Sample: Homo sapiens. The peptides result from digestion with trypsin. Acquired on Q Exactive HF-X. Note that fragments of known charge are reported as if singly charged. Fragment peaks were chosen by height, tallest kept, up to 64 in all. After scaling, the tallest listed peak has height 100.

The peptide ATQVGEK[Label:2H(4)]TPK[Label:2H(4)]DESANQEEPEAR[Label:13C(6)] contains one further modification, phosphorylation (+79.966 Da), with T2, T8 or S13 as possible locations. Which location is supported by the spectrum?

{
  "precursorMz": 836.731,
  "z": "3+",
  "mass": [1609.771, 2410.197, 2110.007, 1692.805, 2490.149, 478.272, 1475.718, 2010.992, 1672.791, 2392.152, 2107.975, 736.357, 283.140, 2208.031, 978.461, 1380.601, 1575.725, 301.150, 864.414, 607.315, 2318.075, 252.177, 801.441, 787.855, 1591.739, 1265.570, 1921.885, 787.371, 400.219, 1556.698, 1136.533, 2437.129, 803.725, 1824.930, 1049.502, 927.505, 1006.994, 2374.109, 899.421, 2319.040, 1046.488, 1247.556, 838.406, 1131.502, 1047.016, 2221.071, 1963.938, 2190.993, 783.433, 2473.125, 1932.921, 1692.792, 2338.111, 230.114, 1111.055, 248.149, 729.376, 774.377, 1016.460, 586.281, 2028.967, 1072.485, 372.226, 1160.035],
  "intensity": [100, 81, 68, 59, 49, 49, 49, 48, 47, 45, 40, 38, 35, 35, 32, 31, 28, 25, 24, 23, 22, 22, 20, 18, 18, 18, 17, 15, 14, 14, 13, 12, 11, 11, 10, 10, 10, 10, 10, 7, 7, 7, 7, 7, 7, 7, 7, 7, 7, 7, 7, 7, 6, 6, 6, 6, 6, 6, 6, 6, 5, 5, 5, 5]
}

Modification site T8, peptide ATQVGEK[Label:2H(4)]T[Phospho]PK[Label:2H(4)]DESANQEEPEAR[Label:13C(6)]. Putting the modification on T8 matches y11 at 1265.570, y12 at 1380.601 and y14 at 1609.771; putting it on S13 does not. Looking at b3 at 301.150, b4 at 400.219 and y19 at 2208.031, the match is with T8, not with T2.

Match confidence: confident, 99%
Peak identities:
230.11,int TQ
252.18,y2
283.14,b3-H2O
301.15,b3
372.23,a4
400.22,b4
478.27,y4
586.28,b6
607.32,y5
736.36,y6
801.44,b8-H3PO4
864.41,y7
899.42,b8
978.46,y8
1049.50,y9
1136.53,y10
1160.04,y20-NH3^2
1247.56,y11-H2O
1265.57,y11
1380.60,y12
1609.77,y14
1692.81,y15-H3PO4
1824.93,y16-H3PO4
1932.92,b18-H3PO4
2010.99,y18-H3PO4
2190.99,y19-NH3
2208.03,y19
2318.08,y20-H2O
2437.13,y21